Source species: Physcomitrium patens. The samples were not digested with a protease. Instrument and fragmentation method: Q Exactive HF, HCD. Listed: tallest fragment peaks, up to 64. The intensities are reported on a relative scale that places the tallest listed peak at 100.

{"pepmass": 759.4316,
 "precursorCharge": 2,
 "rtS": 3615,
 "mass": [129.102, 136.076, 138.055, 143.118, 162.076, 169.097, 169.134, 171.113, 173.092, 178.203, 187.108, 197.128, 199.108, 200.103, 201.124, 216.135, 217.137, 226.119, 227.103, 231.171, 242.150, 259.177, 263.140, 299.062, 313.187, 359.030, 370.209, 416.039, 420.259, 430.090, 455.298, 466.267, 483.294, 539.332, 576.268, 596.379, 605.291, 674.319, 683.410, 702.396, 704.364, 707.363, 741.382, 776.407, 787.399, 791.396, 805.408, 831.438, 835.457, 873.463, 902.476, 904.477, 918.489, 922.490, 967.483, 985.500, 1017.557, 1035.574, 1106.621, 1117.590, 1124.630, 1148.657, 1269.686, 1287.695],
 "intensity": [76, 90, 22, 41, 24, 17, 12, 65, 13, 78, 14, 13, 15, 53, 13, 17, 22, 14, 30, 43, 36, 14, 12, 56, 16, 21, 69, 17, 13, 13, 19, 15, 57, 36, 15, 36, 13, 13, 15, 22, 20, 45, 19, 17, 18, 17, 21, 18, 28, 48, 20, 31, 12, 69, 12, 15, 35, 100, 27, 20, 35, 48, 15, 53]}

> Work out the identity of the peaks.
mz,ion
136.076,imm Y
143.118,a2
171.113,b2
199.108,internal-PE-CO
200.103,internal-AQ
201.124,internal-LS
216.135,internal-SK
227.103,internal-PE
231.171,y2
242.150,b3
263.140,internal-YV
313.187,internal-AQI
370.209,b4
455.298,a5
466.267,b5-NH3
483.294,b5
576.268,internal-PESYV
596.379,b6
683.410,b7
707.363,y6
835.457,y7
904.477,y8-H2O
922.490,y8
1017.557,y9-H2O
1035.574,y9
1106.621,b11-H2O
1124.630,b11
1148.657,y10
1269.686,b12-H2O
1287.695,b12

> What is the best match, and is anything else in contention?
{"AVAQILSKPESYVL": 0.99}

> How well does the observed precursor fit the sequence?
Computed m/z 759.4323, giving -1.0 ppm error.

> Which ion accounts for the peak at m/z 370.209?
m/z 370.209 is labelled b4, which refers to the first 4 residues (AVAQ), charge 1+.

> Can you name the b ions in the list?
b2, b3, b4, b5, b6, b7, b11 and b12.

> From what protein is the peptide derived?
L-dopachrome isomerase (LOC112290375, A9SRE7), residues 27 to 40.